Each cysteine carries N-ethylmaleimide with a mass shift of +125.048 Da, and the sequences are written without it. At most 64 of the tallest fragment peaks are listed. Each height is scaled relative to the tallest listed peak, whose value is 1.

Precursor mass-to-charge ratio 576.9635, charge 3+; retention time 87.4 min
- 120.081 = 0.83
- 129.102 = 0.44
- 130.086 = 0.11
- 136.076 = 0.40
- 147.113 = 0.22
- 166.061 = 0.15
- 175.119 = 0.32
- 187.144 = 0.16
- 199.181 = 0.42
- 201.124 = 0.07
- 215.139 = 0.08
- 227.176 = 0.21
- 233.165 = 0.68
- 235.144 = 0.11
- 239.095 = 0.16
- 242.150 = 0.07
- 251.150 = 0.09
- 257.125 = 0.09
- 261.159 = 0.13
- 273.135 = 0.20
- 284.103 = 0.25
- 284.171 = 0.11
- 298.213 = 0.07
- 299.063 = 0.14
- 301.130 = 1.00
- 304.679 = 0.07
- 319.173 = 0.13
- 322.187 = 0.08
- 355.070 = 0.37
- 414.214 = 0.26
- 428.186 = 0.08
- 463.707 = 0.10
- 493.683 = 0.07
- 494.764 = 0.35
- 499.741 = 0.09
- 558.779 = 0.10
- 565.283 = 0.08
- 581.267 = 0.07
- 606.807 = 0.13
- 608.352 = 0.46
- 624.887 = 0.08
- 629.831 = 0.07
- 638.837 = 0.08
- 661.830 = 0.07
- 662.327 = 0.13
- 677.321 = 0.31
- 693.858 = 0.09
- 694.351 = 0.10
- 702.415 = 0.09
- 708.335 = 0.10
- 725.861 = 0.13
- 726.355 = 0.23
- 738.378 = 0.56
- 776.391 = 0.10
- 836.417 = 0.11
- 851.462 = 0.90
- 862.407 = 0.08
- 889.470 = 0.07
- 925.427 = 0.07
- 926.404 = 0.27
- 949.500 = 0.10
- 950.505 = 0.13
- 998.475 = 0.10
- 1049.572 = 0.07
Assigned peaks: 147.113 is y1, 284.171 is y2, 608.352 is y5, 304.679 is y5 2+, 998.475 is y8, 499.741 is y8 2+, 606.807 is y10 2+, 261.159 is b2, 129.102 is y1-H2O, 130.086 is y1-NH3, 661.830 is y11-H2O 2+, 662.327 is y11-NH3 2+, 725.861 is y12-H2O 2+, 726.355 is y12-NH3 2+, 233.165 is a2, 120.081 is immonium F
Interpretation: FLQQTLDQM[Oxidation]PVQHK
Estimated confidence: fairly high
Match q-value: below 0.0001 | From protein: Mitochondrial proton/calcium exchanger protein (Letm1, P91927) | Position in protein: 291-304 | Taxon: Drosophila melanogaster | Observed mass: 1727.869 Da | Residues whose order the peaks leave open: F1-L2, T5-L6, D7-M9, P10-Q12
Likely also present: LTGGTKDYIVVGSDSGR (3+, m/z 575.63): 175.119 is y1, 215.139 is b2, 319.173 is y3, 677.321 is y7, 776.391 is y8, 836.417 is b8, 889.470 is y9, 949.500 is b9

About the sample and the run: The sample was obtained from Drosophila melanogaster. Sample conditions: strain: S2R+; material: cells; genotype: control knockdown (lacZ dsRNA). Proteolysis: trypsin. Precursors were fragmented using HCD; instrument: Q Exactive Plus.